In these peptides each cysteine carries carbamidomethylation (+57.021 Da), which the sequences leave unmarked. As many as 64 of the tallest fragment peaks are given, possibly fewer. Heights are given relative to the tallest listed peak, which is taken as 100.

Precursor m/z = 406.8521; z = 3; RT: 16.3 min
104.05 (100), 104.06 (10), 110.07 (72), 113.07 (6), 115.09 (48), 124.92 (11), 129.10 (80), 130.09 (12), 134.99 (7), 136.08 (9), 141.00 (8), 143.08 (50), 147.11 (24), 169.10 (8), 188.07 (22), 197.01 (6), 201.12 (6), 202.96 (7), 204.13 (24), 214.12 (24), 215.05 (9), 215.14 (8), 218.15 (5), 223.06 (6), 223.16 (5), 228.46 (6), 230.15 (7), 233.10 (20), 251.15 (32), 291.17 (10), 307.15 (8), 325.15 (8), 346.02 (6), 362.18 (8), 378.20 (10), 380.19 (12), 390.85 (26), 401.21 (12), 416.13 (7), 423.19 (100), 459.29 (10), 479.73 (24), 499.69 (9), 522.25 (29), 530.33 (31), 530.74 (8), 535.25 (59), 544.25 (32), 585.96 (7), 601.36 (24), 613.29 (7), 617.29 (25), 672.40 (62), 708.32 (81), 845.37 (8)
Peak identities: y1+ = 147.11 | y2+ = 204.13 | y3+ = 291.17 | y4+ = 378.20 | y6+ = 522.25 | y8+ = 708.32 | y9+ = 845.37 | y9++ = 423.19 | y10++ = 479.73 | y11++ = 544.25 | y1-H2O+ = 129.10 | y1-NH3+ = 130.09 | y11-H2O++ = 535.25 | a2+ = 233.10 | int(LH-CO) = 223.16 | int(LH) = 251.15 | int(ELH-H2O) = 362.18 | int(ELH) = 380.19 | imm M = 104.05 | imm H = 110.07
Peptide call: MELHGEGSSSGK
Probability correct: 99%
Modified residues: none
Monoisotopic mass: 1217.5347 Da
Intensity explained: 59%
Backbone bonds with an ion: 9 of 11
Measured neutral mass: 1217.534 Da
Residues the ladder does not order: G5-E6, G7-S8

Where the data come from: The sample comes from Homo sapiens. Experimental condition: strain: HUVEC; material: endothelial cell lysate immunoprecipitate; genotype: p130Cas 15F mutant overexpression; treatment: VEGF; time: 60 min; extract: p130Cas IP; method: nanoLC-MS/MS Q Exactive, label-free DDA. The method of fragmentation was HCD.